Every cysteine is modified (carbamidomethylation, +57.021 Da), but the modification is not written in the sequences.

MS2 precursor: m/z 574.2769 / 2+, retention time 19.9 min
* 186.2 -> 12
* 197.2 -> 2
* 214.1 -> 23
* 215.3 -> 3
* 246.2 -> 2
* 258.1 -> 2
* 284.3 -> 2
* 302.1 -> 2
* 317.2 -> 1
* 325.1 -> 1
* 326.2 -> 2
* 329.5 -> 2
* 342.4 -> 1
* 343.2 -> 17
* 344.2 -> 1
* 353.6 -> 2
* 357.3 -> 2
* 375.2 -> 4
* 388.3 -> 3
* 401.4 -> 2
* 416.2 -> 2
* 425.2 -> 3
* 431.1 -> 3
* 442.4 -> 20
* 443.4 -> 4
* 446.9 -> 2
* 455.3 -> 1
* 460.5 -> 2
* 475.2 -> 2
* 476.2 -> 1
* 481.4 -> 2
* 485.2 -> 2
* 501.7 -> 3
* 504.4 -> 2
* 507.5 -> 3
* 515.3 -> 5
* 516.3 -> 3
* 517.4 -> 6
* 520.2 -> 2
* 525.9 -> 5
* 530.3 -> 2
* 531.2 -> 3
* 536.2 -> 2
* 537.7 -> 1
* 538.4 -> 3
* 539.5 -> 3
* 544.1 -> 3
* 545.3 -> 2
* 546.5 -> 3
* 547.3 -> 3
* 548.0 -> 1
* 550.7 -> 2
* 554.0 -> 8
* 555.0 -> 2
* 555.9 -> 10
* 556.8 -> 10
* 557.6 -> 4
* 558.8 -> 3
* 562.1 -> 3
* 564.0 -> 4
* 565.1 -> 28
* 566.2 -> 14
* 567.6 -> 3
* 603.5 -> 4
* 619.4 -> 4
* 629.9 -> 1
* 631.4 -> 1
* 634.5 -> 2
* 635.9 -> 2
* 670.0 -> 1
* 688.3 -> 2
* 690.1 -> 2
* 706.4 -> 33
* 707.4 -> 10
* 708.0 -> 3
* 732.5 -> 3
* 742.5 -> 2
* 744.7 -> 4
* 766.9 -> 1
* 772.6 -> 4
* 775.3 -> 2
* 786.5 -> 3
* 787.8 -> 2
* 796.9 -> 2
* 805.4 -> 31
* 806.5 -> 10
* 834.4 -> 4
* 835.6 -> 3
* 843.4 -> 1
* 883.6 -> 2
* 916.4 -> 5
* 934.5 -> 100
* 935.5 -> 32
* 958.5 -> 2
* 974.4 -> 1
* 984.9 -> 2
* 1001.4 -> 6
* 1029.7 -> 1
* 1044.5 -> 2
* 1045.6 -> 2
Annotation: 934.5 (y8); 706.4 (y6); 935.5 (y8 M+1); 805.4 (y7); 565.1 (precursor-H2O^2); 214.1 (b2); 442.4 (b4); 343.2 (b3); 186.2 (a2); 707.4 (y6 M+1); 806.5 (y7 M+1); 1001.4 (b9); 619.4 (y5); 375.2 (y3); 443.4 (b4 M+1); 425.2 (b4-NH3); 197.2 (b2-NH3)
ID: NVEVSDEEVK, 99%
Mods: none; Intensity explained: 60%; Bond coverage: 6 of 9; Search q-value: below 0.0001; Protein's organism: Eubacterium limosum; Observed mass: 1146.539 Da; Residues whose order the peaks leave open: N1-V2, D6-E7, E8-V9

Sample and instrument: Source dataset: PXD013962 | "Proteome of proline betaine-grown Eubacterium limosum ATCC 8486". Material from Eubacterium limosum was analysed. The sample: strain: ATCC 8486; material: cells; medium: defined medium with 50 mM proline betaine; treatment: growth substrate proline betaine. Digestion of the proteins employed trypsin. These spectra were measured on Orbitrap Fusion. Fragment tolerance: 0.5 m/z.